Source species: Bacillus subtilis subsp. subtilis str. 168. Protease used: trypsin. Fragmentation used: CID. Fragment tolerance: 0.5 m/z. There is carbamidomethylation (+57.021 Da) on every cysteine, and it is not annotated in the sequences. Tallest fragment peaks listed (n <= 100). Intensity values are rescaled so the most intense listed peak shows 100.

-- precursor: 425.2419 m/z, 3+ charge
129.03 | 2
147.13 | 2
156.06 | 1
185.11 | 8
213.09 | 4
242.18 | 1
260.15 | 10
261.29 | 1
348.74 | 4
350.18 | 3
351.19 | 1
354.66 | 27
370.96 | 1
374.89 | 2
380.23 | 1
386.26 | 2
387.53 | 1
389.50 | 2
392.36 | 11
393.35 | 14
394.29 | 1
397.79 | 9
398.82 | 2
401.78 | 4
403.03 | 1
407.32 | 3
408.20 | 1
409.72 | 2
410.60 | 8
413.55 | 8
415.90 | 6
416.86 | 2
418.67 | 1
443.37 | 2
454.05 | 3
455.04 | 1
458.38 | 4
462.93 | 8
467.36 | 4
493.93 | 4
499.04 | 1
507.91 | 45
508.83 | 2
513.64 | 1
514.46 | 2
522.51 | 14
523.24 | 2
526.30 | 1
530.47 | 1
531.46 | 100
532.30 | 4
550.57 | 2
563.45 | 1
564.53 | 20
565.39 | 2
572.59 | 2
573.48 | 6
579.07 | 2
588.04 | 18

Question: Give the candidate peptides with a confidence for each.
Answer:
1) VLHQNRHELK [0.99]

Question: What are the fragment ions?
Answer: y8++ at 531.46 | b8++ at 507.91 | y8+++ at 354.66 | b9++ at 564.53 | y9++ at 588.04 | y8-H2O++ at 522.51 | y9+++ at 392.36 | y2 at 260.15 | a2 at 185.11 | y7++ at 462.93 | b2 at 213.09 | b3 at 350.18 | y1-H2O at 129.03 | b7++ at 443.37 | b3 M+1 at 351.19

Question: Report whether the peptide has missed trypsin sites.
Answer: Yes, 1: after R6.

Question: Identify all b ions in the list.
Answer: b2, b3, b7, b8 and b9.

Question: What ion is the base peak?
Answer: The annotation at m/z 531.46 is y8++, which stands for the last 8 residues (HQNRHELK), charge 2+.